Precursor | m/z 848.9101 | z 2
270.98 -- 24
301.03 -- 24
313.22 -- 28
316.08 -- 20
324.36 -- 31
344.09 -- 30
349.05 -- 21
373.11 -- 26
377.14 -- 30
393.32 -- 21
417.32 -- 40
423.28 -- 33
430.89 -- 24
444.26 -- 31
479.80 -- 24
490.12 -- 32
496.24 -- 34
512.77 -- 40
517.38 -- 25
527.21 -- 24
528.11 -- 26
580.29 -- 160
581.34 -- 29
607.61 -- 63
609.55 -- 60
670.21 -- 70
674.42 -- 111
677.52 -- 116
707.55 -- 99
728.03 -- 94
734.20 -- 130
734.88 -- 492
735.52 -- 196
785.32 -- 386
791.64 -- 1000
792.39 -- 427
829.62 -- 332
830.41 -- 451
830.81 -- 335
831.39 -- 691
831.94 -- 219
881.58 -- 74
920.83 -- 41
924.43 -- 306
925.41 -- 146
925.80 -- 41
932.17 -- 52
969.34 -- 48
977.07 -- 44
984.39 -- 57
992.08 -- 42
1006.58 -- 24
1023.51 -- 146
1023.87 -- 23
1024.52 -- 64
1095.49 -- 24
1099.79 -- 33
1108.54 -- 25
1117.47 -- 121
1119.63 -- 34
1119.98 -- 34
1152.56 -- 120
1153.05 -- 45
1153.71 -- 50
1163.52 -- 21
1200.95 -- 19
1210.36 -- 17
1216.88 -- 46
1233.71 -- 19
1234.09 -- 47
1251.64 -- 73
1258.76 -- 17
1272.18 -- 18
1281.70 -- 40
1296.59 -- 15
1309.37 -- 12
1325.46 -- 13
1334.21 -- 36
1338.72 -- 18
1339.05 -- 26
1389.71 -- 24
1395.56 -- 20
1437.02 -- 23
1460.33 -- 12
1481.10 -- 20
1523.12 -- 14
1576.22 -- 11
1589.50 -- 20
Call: DKDSVEVGTADYNRK
Probability correct: 0.99
Error: -0.4 ppm | Matched intensity: 34% | Backbone bonds with an ion: 8 of 14
Peak identities: y3 at 417.32 | a5 at 517.38 | b5-H2O at 527.21 | y4 at 580.29 | y4+i at 581.34 | b6 at 674.42 | y14(2+) at 791.64 | b8 at 830.41 | y8 at 924.43 | y8+i at 925.41 | b10-H2O at 984.39 | y9-NH3 at 1006.58 | y9 at 1023.51 | b11 at 1117.47 | y10 at 1152.56 | y11 at 1251.64

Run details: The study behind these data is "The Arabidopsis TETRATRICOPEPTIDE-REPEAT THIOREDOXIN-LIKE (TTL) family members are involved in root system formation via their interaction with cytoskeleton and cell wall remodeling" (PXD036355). The sample was sourced from Arabidopsis thaliana. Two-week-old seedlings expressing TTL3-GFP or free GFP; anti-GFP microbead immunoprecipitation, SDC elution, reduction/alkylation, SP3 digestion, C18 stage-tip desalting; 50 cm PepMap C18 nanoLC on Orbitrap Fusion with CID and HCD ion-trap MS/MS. Experimental condition: material: seedlings (2-week-old); extract: anti-GFP immunoprecipitate. The peptides come from proteins digested with trypsin. Which instrument? Orbitrap Fusion. Fragment m/z values are accurate only to about 0.5.